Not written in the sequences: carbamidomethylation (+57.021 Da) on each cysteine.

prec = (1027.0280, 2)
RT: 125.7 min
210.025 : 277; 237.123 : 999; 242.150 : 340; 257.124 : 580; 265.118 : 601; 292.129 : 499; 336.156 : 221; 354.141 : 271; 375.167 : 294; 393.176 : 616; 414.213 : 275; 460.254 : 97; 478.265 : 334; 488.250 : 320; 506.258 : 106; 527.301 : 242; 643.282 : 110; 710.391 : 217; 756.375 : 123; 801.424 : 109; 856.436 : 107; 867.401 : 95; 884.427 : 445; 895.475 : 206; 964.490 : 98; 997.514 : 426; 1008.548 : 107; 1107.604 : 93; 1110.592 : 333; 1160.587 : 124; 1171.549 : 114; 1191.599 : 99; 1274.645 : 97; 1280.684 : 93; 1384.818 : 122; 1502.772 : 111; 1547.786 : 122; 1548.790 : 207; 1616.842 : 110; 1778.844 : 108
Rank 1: TYAGILQDQVYHILYQQ
Probability correct: 0.99
PTMs: none; Chemical formula: C95H141N23O28; Calculated monoisotopic mass: 2052.0316 Da; Backbone bonds with an ion: 8 of 16; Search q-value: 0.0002; Protein: Apolipoprotein C-II (LOC106605686, A0A1S3RXS9); Residues: 165-181; Protein's organism: Salmo salar; Observed mass: 2052.041 Da; Cleavage: one end was not made by the enzyme; Order not shown by the fragments: T1-Y2, L6-D8, Q9-V10, H12-I13, L14-Q17
Ions assigned:
y6: 801.424
y7: 964.490
y9: 1191.599
y12: 1547.786
b2: 265.118
b3: 336.156
b4: 393.176
b5: 506.258
b13: 1502.772
y2-H2O: 257.124
b4-H2O: 375.167
b5-H2O: 488.250
a2: 237.123
a5: 478.265
int. AGI: 242.150
int. YAG: 292.129
int. YHI: 414.213
int. YHIL: 527.301
y12 iso1: 1548.790

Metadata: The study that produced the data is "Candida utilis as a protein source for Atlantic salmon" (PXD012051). This sample is of Salmo salar origin. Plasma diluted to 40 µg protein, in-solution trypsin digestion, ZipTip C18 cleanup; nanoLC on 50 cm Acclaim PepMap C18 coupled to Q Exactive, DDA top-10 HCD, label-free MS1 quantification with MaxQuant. The sample: material: blood plasma. Peptides were produced with trypsin as the protease. Instrument of acquisition: Q Exactive.